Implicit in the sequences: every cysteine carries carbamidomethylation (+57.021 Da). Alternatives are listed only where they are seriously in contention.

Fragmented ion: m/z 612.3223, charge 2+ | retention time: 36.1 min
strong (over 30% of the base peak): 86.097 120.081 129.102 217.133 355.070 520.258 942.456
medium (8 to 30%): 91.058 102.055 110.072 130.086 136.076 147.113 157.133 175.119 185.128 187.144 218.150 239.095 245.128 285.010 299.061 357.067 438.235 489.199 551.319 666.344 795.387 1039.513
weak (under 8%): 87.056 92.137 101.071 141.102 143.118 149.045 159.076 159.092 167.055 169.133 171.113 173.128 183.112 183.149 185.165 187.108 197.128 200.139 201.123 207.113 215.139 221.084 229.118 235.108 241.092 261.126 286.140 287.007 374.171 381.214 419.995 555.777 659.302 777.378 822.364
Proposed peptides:
- LAPFEDLGYAK, probability 0.99
Modifications: none | Explained intensity: 72% | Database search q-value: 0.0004
Peak assignments:
* 86.097 = imm(L/I)
* 102.055 = imm(E)
* 120.081 = imm(F)
* 129.102 = y1-H2O
* 130.086 = y1-NH3
* 136.076 = imm(Y)
* 143.118 = internal LG-CO
* 147.113 = y1
* 157.133 = a2
* 171.113 = internal LG
* 185.128 = b2
* 200.139 = y2-H2O
* 201.123 = y2-NH3
* 207.113 = internal YA-CO
* 217.133 = internal PF-CO
* 218.150 = y2
* 229.118 = internal DL
* 235.108 = internal YA
* 245.128 = internal PF
* 286.140 = internal DLG
* 374.171 = internal PFE
* 381.214 = y3
* 438.235 = y4
* 489.199 = internal PFED
* 520.258 = y9²⁺
* 551.319 = y5
* 555.777 = y10²⁺
* 659.302 = internal PFEDLG
* 666.344 = y6
* 777.378 = y7-H2O
* 795.387 = y7
* 942.456 = y8
* 1039.513 = y9

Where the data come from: Taxon: Roseburia intestinalis L1-82. The sample: strain: L1-82; genome: PRJNA30005; medium: YCFA with 0.5% acetylated galactoglucomannan; time: mid-exponential phase. Digestion enzyme: trypsin. Fragment spectra were generated by HCD and measured on Q Exactive.